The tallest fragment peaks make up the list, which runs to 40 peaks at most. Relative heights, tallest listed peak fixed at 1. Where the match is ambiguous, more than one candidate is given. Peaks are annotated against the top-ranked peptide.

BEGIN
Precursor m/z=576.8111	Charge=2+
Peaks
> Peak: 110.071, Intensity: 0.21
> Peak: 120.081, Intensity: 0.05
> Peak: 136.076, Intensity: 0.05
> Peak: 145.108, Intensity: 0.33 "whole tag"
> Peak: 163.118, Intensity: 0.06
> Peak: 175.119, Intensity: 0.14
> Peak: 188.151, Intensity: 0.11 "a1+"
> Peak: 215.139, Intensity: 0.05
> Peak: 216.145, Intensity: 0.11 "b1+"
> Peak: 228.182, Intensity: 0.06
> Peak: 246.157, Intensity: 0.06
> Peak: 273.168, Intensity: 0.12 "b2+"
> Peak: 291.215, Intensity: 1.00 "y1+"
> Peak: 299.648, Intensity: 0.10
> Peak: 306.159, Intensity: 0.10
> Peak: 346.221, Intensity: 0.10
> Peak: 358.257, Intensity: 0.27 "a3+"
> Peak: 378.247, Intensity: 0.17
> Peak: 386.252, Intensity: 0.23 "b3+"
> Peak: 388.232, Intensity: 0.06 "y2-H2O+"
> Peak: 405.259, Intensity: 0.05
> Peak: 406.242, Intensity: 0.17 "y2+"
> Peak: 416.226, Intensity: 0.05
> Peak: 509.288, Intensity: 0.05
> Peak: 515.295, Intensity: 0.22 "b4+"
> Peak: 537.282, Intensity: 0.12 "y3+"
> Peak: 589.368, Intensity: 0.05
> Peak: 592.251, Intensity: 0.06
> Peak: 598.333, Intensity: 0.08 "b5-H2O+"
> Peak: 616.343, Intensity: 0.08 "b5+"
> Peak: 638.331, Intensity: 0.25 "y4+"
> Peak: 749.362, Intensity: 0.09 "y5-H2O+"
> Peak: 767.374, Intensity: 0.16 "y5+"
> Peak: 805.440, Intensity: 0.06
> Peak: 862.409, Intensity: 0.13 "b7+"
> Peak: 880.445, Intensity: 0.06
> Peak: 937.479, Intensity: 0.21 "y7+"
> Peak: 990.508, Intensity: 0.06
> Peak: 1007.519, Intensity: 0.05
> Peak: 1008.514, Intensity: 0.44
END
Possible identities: {"(itraq4)-AGLETMDK(itraq4)": "99%"}
Share of listed intensity explained: 64% | Bonds covered: 7 of 7 | Protein match: Fatty-acid amide hydrolase 1 (Faah, O08914) | Position in protein: 50-57 | Organism: Mus musculus | Residues whose order the peaks leave open: none

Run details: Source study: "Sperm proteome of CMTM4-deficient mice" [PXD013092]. Species of origin: Mus musculus. Experimental condition: material: sperm; itraq mix: Cmtm4 knockout and wild type. For digestion, trypsin was used. Instrument: Q Exactive.